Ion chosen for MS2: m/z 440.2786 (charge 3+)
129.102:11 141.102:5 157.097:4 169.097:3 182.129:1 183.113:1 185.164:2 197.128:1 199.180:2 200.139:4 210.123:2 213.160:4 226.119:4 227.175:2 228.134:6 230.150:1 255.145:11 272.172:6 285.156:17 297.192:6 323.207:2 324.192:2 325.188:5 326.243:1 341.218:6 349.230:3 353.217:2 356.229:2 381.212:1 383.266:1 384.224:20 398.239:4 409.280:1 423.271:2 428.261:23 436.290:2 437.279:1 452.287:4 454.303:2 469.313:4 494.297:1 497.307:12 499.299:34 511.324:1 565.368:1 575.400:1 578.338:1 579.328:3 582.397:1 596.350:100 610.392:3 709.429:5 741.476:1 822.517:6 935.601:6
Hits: {"GVQVIIIPAGVPR": 0.99}
Elemental formula: C61H107N17O15; Calculated monoisotopic mass: 1317.8133 Da; Precursor mass error: +0.5 ppm; Cleavages seen: 9 of 12
Peak identities:
129.102 11 a2
141.102 5 int(PA-CO)
157.097 4 b2
169.097 3 int(PA)
182.129 1 ?
183.113 1 ?
185.164 2 int(VI-CO)
197.128 1 int(VP)
199.180 2 int(II-CO)
200.139 4 int(VQ-CO)
210.123 2 ?
213.160 4 int(VI)
226.119 4 int(PAG)
227.175 2 int(II)
228.134 6 int(VQ)
230.150 1 ?
255.145 11 y2-NH3
272.172 6 y2
285.156 17 b3
297.192 6 ?
323.207 2 ?
324.192 2 ?
325.188 5 int(PAGV)
326.243 1 int(VII)
341.218 6 int(QVI)
349.230 3 ?
353.217 2 ?
356.229 2 a4
381.212 1 ?
383.266 1 ?
384.224 20 b4
398.239 4 ?
409.280 1 ?
423.271 2 ?
428.261 23 y4
436.290 2 ?
437.279 1 ?
452.287 4 ?
454.303 2 int(QVII)
469.313 4 a5
494.297 1 ?
497.307 12 b5
499.299 34 y5
511.324 1 ?
565.368 1 ?
575.400 1 ?
578.338 1 ?
579.328 3 y6-NH3
582.397 1 a6
596.350 100 y6
610.392 3 b6
709.429 5 y7
741.476 1 ?
822.517 6 y8
935.601 6 y9

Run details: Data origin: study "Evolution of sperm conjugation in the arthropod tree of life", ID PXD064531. Recorded for this sample: organism: Cuerna striata; material: spermatostyles (pooled from several males); extract: SDS-PAGE gel slice, in-gel tryptic digest; fraction: gel slice 4. Proteolysis: trypsin. The instrument used was Orbitrap Fusion Lumos.